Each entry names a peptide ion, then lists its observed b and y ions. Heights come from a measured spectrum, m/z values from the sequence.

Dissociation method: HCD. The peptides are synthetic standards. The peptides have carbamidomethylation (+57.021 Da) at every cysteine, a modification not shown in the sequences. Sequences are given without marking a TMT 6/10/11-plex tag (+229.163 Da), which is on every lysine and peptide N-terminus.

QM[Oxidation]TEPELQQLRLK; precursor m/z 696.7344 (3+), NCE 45
323.234 3 y3++
358.229 99 b1
376.276 100 y1
379.776 5 y4++
443.805 6 y5++
489.360 71 y2
505.264 9 b2
507.835 6 y6++
564.377 34 y7++
606.312 8 b3
628.898 4 y8++
645.461 7 y3
677.424 66 y9++
735.354 22 b4
741.946 33 y10++
758.545 9 y4
792.470 10 y11++
886.604 14 y5
961.450 10 b6
1014.662 21 y6
1127.746 21 y7
1256.789 10 y8
1353.842 58 y9
1482.884 5 y10
1583.932 7 y11

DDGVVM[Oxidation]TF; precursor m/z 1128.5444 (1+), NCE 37
166.086 2 y1
267.134 1 y2
345.197 23 b1
460.224 62 b2
517.246 72 b3
616.314 100 b4
715.382 45 b5
862.418 3 b6

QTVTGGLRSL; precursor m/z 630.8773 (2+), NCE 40
132.102 9 y1
219.134 42 y2
358.229 92 b1
459.276 81 b2
521.814 51 b8++
545.341 19 y5
558.345 52 b3
565.330 11 b9++
602.362 33 y6
659.393 44 b4
703.410 27 y7
716.414 23 b5
773.435 100 b6
802.478 27 y8
886.520 37 b7
903.526 77 y9

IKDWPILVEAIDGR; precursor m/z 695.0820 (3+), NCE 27
175.119 1 y1
232.140 46 y2
343.254 1 b1
350.760 2 b2++
408.273 100 b3++
460.251 1 y4
501.313 33 b4++
531.289 5 y5
541.814 3 y10++
549.839 4 b5++
606.381 17 b6++
660.331 6 y6
662.923 19 b7++
712.458 12 b8++
759.400 7 y7
776.979 11 b9++
812.497 5 b10++
815.539 2 b3
869.039 2 b11++
870.996 2 y13++
872.484 6 y8
926.553 22 b12++
985.568 1 y9
1001.618 1 b4
1082.620 6 y10
1268.700 8 y11

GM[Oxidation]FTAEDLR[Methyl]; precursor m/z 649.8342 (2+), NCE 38
189.135 17 y1
287.192 4 b1
302.219 100 y2
417.246 3 y3
434.227 1 b2
581.295 1 b3
617.325 9 y5
682.343 1 b4
718.373 1 y6
865.441 3 y7
997.450 5 b7

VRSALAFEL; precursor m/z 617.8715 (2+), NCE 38
132.102 20 y1
261.145 7 y2
322.208 11 b4++
329.239 4 b1
378.750 24 b5++
408.213 3 y3
414.269 79 b6++
485.340 4 b2
487.803 70 b7++
552.324 100 b8++
572.372 1 b3
643.409 3 b4
756.493 10 b5
827.530 30 b6
906.504 1 y8
974.598 13 b7
1103.641 6 b8

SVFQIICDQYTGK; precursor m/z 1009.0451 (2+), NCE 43
317.202 79 b1
376.276 28 y1
416.271 61 b2
433.297 40 y2
534.345 35 y3
563.339 57 b3
691.398 100 b4
697.408 16 y4
804.482 36 b5
825.467 16 y5
917.566 12 b6
940.494 6 y6
1100.524 9 y7
1192.623 5 b8
1213.608 5 y8
1326.693 2 y9

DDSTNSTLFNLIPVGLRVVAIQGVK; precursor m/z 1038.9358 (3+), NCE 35
345.197 27 b1
376.276 79 y1
460.224 83 b2
475.344 8 y2
532.366 27 y3
547.256 21 b3
648.304 12 b4
660.424 19 y4
762.347 23 b5
773.508 7 y5
783.009 100 y13++
839.551 18 y14++
844.545 19 y6
849.379 10 b6
896.093 14 y15++
943.614 11 y7
950.426 29 b7
953.114 27 y16++
1026.648 31 y17++
1037.062 9 b17++
1042.682 10 y8
1063.510 43 b8
1083.190 24 y18++
1133.714 18 y19++
1177.230 12 y20++
1210.579 25 b9
1228.192 14 b21++
1234.252 13 y21++
1284.776 19 y22++
1292.221 15 b22++
1320.732 16 b23++
1324.622 28 b10
1328.292 61 y23++
1370.266 24 b24++
1385.805 17 y24++
1437.706 26 b11
1550.790 21 b12
1565.010 61 y13

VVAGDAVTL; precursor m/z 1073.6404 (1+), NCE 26
329.239 13 b1
428.307 24 b2
499.344 23 b3
556.366 7 b4
671.393 63 b5
742.430 49 b6
745.409 3 y8
841.498 100 b7
942.546 42 b8

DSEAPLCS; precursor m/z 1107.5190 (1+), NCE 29
266.081 9 y2
345.197 14 b1
379.165 1 y3
432.229 8 b2
476.217 15 y4
547.254 6 y5
561.272 53 b3
632.309 100 b4
729.362 11 b5
842.446 19 b6
1002.476 16 b7

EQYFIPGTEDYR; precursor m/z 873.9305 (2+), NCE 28
175.119 9 y1
338.182 100 y2
359.213 16 b1
453.209 6 y3
487.271 11 b2
650.335 13 b3
740.321 2 y6
797.403 32 b4
837.374 35 y7
910.487 57 b5
950.458 5 y8
1097.526 6 y9
1165.609 1 b8
1260.589 4 y10
1294.652 1 b9
1388.648 4 y11
1409.679 17 b10

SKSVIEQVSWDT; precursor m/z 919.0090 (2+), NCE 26
235.092 2 y2
421.172 4 y3
508.204 4 y4
551.847 10 b6++
607.272 4 y5
615.877 40 b7++
665.411 84 b8++
674.460 2 b2
708.927 65 b9++
735.331 3 y6
761.492 1 b3
801.966 16 b10++
859.480 100 b11++
973.645 8 b5
1102.687 5 b6
1230.746 6 b7
1329.814 5 b8
1416.846 4 b9